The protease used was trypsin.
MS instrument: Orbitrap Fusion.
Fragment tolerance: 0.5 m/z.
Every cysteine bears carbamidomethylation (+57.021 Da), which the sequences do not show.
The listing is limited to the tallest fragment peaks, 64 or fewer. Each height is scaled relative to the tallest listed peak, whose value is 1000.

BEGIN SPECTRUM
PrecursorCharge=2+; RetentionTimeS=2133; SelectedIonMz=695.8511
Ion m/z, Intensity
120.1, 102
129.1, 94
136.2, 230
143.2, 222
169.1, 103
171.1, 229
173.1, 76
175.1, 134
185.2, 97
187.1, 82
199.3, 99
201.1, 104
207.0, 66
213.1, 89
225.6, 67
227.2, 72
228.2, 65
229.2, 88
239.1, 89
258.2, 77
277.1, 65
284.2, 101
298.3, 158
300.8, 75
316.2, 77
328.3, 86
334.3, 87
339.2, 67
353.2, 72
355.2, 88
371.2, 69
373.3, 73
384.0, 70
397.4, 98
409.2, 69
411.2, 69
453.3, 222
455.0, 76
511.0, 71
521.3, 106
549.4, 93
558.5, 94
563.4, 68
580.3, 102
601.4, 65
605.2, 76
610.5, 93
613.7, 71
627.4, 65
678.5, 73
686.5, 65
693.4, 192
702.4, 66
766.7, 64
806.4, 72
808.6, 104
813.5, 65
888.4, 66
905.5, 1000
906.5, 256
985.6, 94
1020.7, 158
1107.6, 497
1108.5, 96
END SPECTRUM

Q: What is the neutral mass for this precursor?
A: A neutral mass of 1389.688 Da follows from (m/z − 1.00728) × 2.

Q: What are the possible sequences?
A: {"GLISDPDLNGSFR": "99%"}

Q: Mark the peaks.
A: 175.1 y1 | 409.2 y3 | 580.3 y5 | 693.4 y6 | 808.6 y7 | 905.5 y8 | 453.3 y8++ | 511.0 y9++ | 1107.6 y10 | 171.1 b2 | 284.2 b3 | 371.2 b4 | 888.4 y8-NH3 | 353.2 b4-H2O | 143.2 a2 | 120.1 immonium F | 906.5 y8 M+1 | 1108.5 y10 M+1

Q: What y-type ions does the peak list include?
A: y1, y3, y5, y6, y7, y8, y9 and y10.

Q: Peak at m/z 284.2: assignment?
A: Assignment for m/z 284.2: b3, i.e. the first 3 residues (GLI), charge 1+.

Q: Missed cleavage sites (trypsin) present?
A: No missed sites.

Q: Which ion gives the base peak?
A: You are looking at y8 at m/z 905.5, which corresponds to the last 8 residues (PDLNGSFR), charge 1+.